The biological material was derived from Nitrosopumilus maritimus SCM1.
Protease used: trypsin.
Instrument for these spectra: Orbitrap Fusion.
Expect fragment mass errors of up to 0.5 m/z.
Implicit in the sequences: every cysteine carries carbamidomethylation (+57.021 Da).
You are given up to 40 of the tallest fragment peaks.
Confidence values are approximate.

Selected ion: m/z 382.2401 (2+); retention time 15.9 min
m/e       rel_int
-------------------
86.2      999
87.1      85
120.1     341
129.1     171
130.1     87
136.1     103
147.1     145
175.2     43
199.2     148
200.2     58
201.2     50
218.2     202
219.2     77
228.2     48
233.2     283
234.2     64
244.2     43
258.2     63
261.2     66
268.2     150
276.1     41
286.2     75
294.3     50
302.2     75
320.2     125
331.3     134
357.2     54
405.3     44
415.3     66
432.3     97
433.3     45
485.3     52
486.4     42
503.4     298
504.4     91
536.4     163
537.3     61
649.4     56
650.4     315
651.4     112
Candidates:
1) IFATLAK	high
Modified residues: none | Chemical formula: C37H62N8O9 | Calculated mass: 762.4640 Da | Residues whose order the peaks leave open: none
Fragment matches: 120.1 immonium F; 129.1 y1-H2O; 147.1 y1; 218.2 y2; 233.2 a2; 261.2 b2; 331.3 y3; 405.3 a4; 432.3 y4; 433.3 b4; 485.3 y5-H2O; 503.4 y5; 504.4 y5 M+1; 650.4 y6; 651.4 y6 M+1